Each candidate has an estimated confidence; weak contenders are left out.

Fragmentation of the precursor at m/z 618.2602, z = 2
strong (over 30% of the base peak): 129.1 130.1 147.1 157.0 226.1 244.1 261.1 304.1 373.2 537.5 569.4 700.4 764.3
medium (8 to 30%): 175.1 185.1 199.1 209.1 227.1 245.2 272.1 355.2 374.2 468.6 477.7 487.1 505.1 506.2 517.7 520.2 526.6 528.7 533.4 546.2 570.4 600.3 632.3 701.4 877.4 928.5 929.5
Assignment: RFS[Phospho]M[Oxidation]EDLNK
Confidence: firm
Close rivals: none close
Modifications: phosphorylation on S3 and oxidation on M4
Calculated mass: 1234.5053 Da
Error: +0.4 ppm
Share of listed intensity explained: 38%
Bond coverage: 3 of 8
Protein: Cyclin-dependent kinase 18 (Cdk18, Q04899)
Protein positions: 64-72
Measured neutral mass: 1234.506 Da
Order taken from the database: R1-F2, S3-L7
Marked peaks: {"a1+": 129.1, "y1+": 147.1, "y2+": 261.1, "b2+": 304.1, "b3-H3PO4+": 373.2, "b4-H3PO4+": 520.2, "precursor-H3PO4++": 569.4, "y5-H2O+ or b4-H2O+": 600.3, "b6-H3PO4+": 764.3, "b7-H3PO4+": 877.4}

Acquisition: The origin of the sample is Mus musculus. Acquisition was done on Orbitrap Fusion Lumos. Fragment tolerance: 0.5 m/z.